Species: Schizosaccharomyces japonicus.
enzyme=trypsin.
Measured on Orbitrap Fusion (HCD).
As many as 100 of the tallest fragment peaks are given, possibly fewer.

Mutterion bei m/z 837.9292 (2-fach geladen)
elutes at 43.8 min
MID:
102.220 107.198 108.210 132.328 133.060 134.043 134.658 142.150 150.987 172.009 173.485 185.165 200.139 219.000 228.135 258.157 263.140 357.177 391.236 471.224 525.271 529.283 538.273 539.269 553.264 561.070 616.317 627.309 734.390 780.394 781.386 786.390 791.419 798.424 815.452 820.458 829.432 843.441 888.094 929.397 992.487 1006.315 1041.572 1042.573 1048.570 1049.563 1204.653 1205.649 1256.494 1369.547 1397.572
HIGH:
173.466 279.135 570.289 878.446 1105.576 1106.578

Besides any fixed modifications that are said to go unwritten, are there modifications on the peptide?
The answer is yes: oxidation on M13.

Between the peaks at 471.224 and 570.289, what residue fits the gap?
They sit 99.065 apart, and that matches valine (V) (residue mass 99.068).

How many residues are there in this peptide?
Its length is 16 residues.

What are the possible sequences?
* NLENVGGISGPVM[Oxidation]KPF (confidence 99%)

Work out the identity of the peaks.
200.139 is a(2) | 228.135 is b(2) | 263.140 is y(2) | 357.177 is b(3) | 391.236 is y(3) | 471.224 is b(4) | 538.273 is y(4) | 553.264 is b(5)-NH3 | 570.289 is b(5) | 627.309 is b(6) | 734.390 is y(6) | 780.394 is b(8)-NH3 | 791.419 is y(7) | 829.432 is p-NH3 2+ | 878.446 is y(8) | 1041.572 is y(11)-CH4SO | 1042.573 is y(11)-CH4SO isotope | 1048.570 is y(10) | 1105.576 is y(11) | 1204.653 is y(12) | 1205.649 is y(12) isotope

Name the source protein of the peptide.
Dihydroorotate dehydrogenase (quinone), mitochondrial (ura3, B6JXQ5), residues 347 to 362.

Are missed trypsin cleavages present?
None.